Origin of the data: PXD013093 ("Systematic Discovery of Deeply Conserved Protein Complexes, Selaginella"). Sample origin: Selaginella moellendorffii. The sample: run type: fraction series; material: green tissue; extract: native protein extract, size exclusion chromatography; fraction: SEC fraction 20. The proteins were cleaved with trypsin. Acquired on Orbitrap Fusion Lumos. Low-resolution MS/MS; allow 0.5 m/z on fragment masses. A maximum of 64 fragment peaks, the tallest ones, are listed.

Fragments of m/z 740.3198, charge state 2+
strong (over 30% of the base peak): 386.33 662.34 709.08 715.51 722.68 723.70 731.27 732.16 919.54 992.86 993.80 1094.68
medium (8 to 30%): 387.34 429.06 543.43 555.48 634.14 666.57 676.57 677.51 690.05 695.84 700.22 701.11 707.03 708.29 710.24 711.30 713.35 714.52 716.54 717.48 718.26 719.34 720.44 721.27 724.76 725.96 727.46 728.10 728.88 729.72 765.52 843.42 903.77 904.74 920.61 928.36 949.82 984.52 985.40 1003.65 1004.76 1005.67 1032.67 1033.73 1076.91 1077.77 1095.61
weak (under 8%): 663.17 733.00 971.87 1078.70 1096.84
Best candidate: DNSMLGM(+15.99)GSGQPNR
Conf.: very likely
PTMs: oxidation on M7 | Calculated mass: 1478.6242 Da | Explained intensity: 24% | Backbone bonds with an ion: 4 of 13 | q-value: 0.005 | Measured neutral mass: 1478.625 Da | Stretches of unproven order: D1-M4, G6-M7, G8-Q11, P12-R14
Ions assigned: y3 (386.33); y3 isotope (387.34); b5-H2O (543.43); y7 (715.51); y7 isotope (716.54); precursor-H2O++ (731.27); b7 (765.52); y9 (919.54); y9 isotope (920.61); y10 (1032.67); y10 isotope (1033.73); b11 (1094.68); b11 isotope (1095.61)